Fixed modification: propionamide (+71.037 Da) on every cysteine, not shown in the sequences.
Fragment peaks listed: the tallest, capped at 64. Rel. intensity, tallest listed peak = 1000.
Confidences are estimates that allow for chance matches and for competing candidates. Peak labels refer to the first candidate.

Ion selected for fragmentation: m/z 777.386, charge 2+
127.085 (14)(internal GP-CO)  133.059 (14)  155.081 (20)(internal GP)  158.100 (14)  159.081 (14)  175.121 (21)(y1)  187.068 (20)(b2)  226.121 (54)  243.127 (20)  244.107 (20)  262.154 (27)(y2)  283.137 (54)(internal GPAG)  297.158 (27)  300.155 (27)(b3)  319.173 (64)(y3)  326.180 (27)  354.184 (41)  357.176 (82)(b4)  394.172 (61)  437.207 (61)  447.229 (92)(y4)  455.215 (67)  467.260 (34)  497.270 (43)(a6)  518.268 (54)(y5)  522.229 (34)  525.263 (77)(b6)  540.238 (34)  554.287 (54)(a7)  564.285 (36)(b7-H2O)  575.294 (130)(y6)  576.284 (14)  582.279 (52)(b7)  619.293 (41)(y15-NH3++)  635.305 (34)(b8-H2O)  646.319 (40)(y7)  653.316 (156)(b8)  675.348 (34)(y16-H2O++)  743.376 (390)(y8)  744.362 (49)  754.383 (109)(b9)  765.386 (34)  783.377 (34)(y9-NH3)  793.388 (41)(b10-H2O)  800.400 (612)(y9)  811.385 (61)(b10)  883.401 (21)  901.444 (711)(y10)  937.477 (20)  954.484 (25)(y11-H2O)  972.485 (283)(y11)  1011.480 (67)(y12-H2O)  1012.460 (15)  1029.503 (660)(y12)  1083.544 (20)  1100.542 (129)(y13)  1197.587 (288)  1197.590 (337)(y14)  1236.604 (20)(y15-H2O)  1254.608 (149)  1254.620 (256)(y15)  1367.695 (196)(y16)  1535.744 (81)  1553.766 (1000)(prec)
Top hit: GEIGPAGATGPAGAQGSR
Estimated probability: 0.99
PTMs: none
Matched intensity: 83%
Backbone bonds with an ion: 16 of 17
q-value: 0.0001
Measured neutral mass: 1552.757 Da
Residues the ladder does not order: G1-E2

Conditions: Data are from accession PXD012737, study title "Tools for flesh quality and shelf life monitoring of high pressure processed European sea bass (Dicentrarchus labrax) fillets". The sample is from Dicentrarchus labrax. The study tests how high pressure processing (600 MPa, 25 °C, 5 min) affects the quality and shelf life of European sea bass fillets stored at 2 °C, compared with unprocessed control fillets. Label-free SWATH-MS proteomics was run on pooled myofibrillar and sarcoplasmic protein extracts from control and processed fillets after short-term and long-term storage. Enzyme: trypsin. The mass spectrometer used for acquisition was TripleTOF 5600.